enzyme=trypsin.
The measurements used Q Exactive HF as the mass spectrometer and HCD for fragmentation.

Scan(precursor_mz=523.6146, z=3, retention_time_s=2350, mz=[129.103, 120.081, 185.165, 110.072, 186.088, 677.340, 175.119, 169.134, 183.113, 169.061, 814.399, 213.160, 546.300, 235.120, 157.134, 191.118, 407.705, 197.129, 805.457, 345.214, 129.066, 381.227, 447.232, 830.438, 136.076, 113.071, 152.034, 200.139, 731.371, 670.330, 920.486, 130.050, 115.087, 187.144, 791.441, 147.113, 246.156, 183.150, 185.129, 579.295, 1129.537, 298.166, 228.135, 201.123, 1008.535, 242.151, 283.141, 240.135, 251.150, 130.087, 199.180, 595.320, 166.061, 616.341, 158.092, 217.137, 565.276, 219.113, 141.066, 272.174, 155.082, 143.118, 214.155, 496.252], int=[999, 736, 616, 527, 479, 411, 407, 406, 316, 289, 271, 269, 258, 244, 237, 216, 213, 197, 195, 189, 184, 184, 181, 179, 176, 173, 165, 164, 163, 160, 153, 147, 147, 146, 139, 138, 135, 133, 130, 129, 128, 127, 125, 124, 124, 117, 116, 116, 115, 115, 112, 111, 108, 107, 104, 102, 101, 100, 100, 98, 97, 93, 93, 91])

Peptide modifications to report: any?
No, none to report.

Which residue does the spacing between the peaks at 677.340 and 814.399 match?
Subtraction gives 137.059, which matches the residue mass of histidine (H) (137.059).

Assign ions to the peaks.
y1 +R 175.119; y4 +SGQ 447.232; y5 +V 546.300; y6 +M 677.340; y7 +H 814.399; y7++ 407.705; y10 +SDI 1129.537; y10++ 565.276; b2 +VL 213.160; y1-NH3 158.092; y12-NH3++ 670.330; a2 185.165; imm(H) 110.072

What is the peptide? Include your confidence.
VLQVSDIHMVSGQR - 0.99

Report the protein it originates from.
Metallophosphoesterase (OGH68_19990, A0ABY6ICC9), residues 53 to 66.

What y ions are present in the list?
y1, y4, y5, y6, y7 and y10.